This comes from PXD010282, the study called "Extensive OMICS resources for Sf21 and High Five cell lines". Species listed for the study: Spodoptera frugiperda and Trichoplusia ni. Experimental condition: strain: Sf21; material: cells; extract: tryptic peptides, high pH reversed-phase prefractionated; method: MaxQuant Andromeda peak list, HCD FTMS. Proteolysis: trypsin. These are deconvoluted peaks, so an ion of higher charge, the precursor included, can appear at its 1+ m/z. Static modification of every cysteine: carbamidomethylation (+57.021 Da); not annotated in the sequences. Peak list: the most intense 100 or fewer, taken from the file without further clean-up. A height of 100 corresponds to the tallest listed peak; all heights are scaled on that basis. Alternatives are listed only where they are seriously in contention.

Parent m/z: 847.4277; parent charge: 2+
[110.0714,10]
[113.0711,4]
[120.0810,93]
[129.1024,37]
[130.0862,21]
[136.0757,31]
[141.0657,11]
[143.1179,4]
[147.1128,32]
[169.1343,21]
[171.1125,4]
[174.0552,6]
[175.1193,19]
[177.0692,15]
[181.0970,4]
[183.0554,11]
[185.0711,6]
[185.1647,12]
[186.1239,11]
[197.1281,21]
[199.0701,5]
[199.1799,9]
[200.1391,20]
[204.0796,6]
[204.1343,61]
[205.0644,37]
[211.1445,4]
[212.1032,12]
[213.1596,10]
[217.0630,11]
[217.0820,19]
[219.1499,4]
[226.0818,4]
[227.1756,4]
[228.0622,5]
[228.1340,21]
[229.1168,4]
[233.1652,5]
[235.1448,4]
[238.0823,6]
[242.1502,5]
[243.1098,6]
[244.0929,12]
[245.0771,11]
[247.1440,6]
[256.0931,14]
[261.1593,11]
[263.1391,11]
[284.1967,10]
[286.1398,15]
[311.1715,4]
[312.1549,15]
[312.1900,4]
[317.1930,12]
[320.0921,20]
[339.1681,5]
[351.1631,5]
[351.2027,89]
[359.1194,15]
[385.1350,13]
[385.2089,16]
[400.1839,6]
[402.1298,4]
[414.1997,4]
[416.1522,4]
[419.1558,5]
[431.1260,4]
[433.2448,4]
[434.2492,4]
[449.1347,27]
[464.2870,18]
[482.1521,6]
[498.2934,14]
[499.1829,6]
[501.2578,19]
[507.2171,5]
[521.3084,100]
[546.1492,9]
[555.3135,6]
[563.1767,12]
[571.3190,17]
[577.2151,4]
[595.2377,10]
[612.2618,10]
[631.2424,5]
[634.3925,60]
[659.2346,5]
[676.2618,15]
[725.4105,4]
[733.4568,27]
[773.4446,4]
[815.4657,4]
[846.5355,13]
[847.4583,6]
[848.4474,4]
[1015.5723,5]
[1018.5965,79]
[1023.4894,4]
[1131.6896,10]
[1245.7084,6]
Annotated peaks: [(147.1128, "y1"), (204.1343, "y2"), (351.2027, "y3"), (464.2870, "y4"), (521.3084, "y5"), (634.3925, "y6"), (733.4568, "y7"), (1018.5965, "y10"), (205.0644, "b2"), (320.0921, "b3"), (449.1347, "b4"), (563.1767, "b5"), (676.2618, "b6"), (129.1024, "y1-H2O"), (130.0862, "y1-NH3"), (186.1239, "y2-H2O"), (141.0657, "b2-CH4SO"), (256.0931, "b3-CH4SO"), (385.1350, "b4-CH4SO"), (431.1260, "b4-H2O"), (546.1492, "b5-NH3"), (612.2618, "b6-CH4SO"), (659.2346, "b6-NH3"), (177.0692, "a2"), (143.1179, "internal-IG-CO"), (171.1125, "internal-IG"), (185.1647, "internal-IV-CO"), (200.1391, "internal-NI-CO"), (213.1596, "internal-IV"), (217.0820, "internal-DE-CO"), (226.0818, "internal-EN-H2O"), (228.1340, "internal-NI"), (229.1168, "internal-DI"), (233.1652, "internal-LF-CO"), (244.0929, "internal-EN"), (245.0771, "internal-DE"), (261.1593, "internal-LF"), (284.1967, "internal-IGL"), (286.1398, "internal-IGD"), (359.1194, "internal-DEN"), (385.2089, "internal-GDIV"), (400.1839, "internal-NIGD"), (414.1997, "internal-ENIG"), (120.0810, "imm. F")]
Peptide candidates:
#1 M[Oxidation]GDENIGDIVIGLFGK - 99%
Modifications: oxidation on M1; Formula: C74H120N18O25S; Calculated monoisotopic mass: 1692.8393 Da; Error: +0.9 ppm; Bonds covered: 12 of 15; Taxon: Spodoptera frugiperda; Observed mass: 1692.841 Da